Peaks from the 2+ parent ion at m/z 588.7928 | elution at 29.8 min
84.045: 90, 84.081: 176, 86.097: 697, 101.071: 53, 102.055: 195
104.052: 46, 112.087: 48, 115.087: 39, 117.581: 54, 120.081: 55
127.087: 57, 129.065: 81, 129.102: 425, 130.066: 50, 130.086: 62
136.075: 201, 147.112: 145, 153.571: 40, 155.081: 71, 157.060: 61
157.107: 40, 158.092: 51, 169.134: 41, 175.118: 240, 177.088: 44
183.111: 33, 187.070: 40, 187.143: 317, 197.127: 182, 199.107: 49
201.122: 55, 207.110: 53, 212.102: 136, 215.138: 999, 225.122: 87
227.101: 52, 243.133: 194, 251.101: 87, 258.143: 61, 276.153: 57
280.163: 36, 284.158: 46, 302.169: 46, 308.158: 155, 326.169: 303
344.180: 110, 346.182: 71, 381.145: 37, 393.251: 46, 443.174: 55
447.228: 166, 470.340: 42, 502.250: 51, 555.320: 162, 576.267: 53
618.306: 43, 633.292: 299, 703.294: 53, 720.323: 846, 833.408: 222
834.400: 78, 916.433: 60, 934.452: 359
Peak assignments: E-H2O immonium = 84.05, L/I immonium = 86.10, a1 = 102.06, R-NH3 immonium = 112.09, y1-H2O = 157.11, y1-NH3 = 158.09, y1 = 175.12, int. LS-H2O = 183.11, int. GE = 187.07, int. LS = 201.12, a2 = 215.14, b2-H2O = 225.12, b2 = 243.13, int. LSG = 258.14, int. TLS-H2O = 284.16, int. TLS = 302.17, b3-H2O = 326.17, b3 = 344.18, y3 = 346.18, y4 = 447.23, y5 = 576.27, y6 = 633.29, y7-NH3 = 703.29, y7 = 720.32, y8 = 833.41, y9 = 934.45
Peptide call: EITLSGETGNR
Probability correct: 99%
Other contenders: none in contention
PTMs: none
Formula: C47H81N15O20
Calculated mass: 1175.5782 Da
Precursor error: -6.1 ppm
Matched intensity: 61%
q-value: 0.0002
Source protein: Formate--tetrahydrofolate ligase (fhs, A0A0K2GHY3)
Protein's organism: Nitrospira moscoviensis
Order taken from the database: E1-I2, G9-N10

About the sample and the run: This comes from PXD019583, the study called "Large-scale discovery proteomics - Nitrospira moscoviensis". The sample material stems from Nitrospira moscoviensis. Recorded for this sample: run type: fraction series; strain: M-1; genome: NZ_CP011801.1; material: cells; medium: NOB mineral salts medium with nitrite; setting: membrane bioreactor, steady state; extract: soluble protein fraction, high pH reversed-phase fractionated; fraction: high pH fraction 2. Peptides were produced with trypsin as the protease. The mass spectrometer used for acquisition was Q Exactive.